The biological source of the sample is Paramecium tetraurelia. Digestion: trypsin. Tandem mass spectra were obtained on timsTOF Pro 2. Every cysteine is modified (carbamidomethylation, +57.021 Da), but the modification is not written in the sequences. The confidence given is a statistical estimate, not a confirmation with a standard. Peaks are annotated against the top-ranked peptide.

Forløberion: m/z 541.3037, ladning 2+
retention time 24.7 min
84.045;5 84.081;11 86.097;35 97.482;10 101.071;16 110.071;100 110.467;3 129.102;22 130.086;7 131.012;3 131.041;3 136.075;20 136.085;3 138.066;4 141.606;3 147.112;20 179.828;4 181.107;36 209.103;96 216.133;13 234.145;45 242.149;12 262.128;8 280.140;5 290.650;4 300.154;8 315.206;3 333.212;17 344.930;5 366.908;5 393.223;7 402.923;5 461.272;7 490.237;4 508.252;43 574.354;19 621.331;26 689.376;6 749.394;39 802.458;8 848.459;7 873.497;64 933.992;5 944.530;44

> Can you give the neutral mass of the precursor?
First m/z − 1.00728, then × 2: 1080.593 Da.

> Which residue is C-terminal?
Lysine [K].

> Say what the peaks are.
y1 at 147.11, y2 at 234.15, y3 at 333.21, y4 at 461.27, y5 at 574.35, y6 at 689.38, y7 at 802.46, y8 at 873.50, y9 at 944.53, b2 at 209.10, b3 at 280.14, b4 at 393.22, b5 at 508.25, b6 at 621.33, b7 at 749.39, b8 at 848.46, y1-H2O at 129.10, y1-NH3 at 130.09, y2-H2O at 216.13, y3-H2O at 315.21, b3-H2O at 262.13, b5-H2O at 490.24, a2 at 181.11, internal IQ at 242.15, internal ALD at 300.15, Imm-Q-NH3 at 84.05, Imm-K-NH3 at 84.08, Imm-L/I at 86.10, Imm-Q at 101.07, Imm-H at 110.07

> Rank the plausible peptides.
HAALDIQVSK [secure]

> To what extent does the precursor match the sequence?
Calculation gives m/z 541.3037, hence an error of +0.1 ppm.

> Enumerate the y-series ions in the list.
y1, y2, y3, y4, y5, y6, y7, y8 and y9.